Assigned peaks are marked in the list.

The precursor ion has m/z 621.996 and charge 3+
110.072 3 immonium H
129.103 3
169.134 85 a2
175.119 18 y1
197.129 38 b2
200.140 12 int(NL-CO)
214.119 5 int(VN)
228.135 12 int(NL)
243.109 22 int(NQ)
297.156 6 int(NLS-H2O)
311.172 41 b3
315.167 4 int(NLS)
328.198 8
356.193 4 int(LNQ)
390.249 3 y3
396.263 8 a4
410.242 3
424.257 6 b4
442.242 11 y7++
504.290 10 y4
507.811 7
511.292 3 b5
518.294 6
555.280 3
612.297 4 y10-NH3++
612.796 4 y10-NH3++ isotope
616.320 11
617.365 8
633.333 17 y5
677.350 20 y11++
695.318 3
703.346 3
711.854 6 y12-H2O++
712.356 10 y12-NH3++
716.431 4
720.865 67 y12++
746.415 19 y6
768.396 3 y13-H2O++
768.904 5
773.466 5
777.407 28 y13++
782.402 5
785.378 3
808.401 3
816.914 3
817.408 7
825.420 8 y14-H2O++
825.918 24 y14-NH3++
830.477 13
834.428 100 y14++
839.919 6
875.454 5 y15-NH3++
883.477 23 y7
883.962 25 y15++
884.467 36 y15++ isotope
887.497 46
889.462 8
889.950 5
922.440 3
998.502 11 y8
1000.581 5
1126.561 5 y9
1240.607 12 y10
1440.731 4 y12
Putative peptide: PVNLSLNQDHLENSKR - 99%
Modifications: none; Molecular formula: C78H130N26O27; Bonds covered: 14 of 15; Organism: Homo sapiens; Observed mass: 1862.966 Da; Stretches of unproven order: S14-K15

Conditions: In terms of species, the sample is from Homo sapiens. Note that fragmentation was by HCD.